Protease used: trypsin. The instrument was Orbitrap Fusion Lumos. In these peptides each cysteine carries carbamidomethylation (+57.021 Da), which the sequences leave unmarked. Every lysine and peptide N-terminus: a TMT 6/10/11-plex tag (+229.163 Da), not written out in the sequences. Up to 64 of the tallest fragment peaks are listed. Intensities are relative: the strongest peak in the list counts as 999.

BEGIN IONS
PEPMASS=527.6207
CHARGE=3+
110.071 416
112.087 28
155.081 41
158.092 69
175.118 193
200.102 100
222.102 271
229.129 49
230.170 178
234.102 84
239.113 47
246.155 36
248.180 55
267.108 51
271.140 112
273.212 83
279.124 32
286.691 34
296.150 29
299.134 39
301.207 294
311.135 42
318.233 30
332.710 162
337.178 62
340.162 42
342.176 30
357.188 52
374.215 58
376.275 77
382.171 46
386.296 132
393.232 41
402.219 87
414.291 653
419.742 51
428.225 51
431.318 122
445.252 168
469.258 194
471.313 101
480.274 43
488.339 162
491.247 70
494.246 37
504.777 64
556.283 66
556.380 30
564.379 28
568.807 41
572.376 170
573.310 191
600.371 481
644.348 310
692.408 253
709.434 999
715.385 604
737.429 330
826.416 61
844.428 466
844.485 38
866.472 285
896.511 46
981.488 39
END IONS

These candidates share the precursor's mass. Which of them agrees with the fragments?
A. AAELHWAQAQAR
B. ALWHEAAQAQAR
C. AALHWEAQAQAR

B, sequence ALWHEAAQAQAR.

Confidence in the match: 99%
Identified fragments: 110.071 [immonium H], 112.087 [immonium R-17], 158.092 [y1-17], 175.118 [y1], 200.102 [internal AQ], 229.129 [y2-17], 230.170 [intact tag], 239.113 [internal HE-28], 246.155 [y2], 267.108 [internal HE], 271.140 [internal AAQ], 273.212 [a1], 301.207 [b1], 342.176 [internal AAQA], 357.188 [y3-17], 374.215 [y3], 386.296 [a2], 414.291 [b2], 428.225 [y4-17], 445.252 [y4], 469.258 [b6^2+], 491.247 [y9^2+], 504.777 [b7^2+], 556.283 [y5-17], 568.807 [b8^2+], 572.376 [a3], 573.310 [y5], 600.371 [b3], 644.348 [y6], 709.434 [a4], 715.385 [y7], 737.429 [b4], 826.416 [y8-18], 844.428 [y8], 866.472 [b5], 981.488 [y9]